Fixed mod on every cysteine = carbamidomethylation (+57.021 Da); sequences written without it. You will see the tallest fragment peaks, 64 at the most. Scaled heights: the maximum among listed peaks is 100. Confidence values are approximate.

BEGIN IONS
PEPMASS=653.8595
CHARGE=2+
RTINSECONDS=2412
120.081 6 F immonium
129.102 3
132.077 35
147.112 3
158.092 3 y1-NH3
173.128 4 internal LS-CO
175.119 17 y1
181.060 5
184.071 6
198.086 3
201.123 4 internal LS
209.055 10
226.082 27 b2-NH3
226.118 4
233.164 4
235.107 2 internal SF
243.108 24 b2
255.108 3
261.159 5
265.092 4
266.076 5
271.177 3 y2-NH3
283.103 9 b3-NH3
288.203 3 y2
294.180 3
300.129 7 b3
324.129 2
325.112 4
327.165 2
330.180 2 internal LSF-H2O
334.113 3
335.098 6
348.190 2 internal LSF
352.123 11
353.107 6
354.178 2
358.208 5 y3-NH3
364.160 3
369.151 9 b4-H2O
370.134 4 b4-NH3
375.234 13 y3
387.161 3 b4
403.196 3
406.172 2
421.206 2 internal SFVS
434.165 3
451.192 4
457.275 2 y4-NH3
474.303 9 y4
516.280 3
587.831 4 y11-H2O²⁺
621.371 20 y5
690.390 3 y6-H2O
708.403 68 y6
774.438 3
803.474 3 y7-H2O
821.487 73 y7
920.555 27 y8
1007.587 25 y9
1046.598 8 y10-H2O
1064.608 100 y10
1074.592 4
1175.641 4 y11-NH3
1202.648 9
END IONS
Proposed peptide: NQGSVLSFVSIR
Confidence: confident
Close rivals: -
PTMs: none | Molecular formula: C57H95N17O18 | Monoisotopic mass: 1305.7041 Da | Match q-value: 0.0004

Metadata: The digestion used trypsin. The peptides were measured on Orbitrap Fusion.